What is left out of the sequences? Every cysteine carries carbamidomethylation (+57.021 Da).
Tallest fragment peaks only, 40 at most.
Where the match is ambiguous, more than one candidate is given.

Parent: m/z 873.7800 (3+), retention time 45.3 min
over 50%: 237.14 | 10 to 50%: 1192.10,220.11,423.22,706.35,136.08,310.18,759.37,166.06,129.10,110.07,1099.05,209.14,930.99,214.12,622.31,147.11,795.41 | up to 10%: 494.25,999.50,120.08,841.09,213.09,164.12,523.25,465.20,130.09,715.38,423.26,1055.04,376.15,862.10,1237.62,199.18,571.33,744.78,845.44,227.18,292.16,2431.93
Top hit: VHWAQHPLRPEFAESTYFLYK
Estimated confidence: 90%
Error: +4.3 ppm
Intensity explained: 71%
Protein match: ER degradation-enhancing alpha-mannosidase-like protein 3 (EDEM3, Q9BZQ6)
Protein positions: 395-415
Precursor neutral mass: 2618.318 Da
Order not shown by the fragments: V1-H2, P7-F18
Annotation:
b2	237.14
y19^2+	1192.10
b3	423.22
Y immonium	136.08
y2	310.18
b6	759.37
y1-18	129.10
H immonium	110.07
b18^2+	1099.05
a2	209.14
y15^2+	930.99
b5	622.31
y1	147.11
b4	494.25
y16^2+	999.50
F immonium	120.08
internal HWAQ	523.25
y1-17	130.09
y3	423.26
y17-17^2+	1055.04
y2-18	292.16

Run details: Sampled organism(s): Homo sapiens. Proteolytic enzyme: trypsin. MS2 fragmentation method: HCD.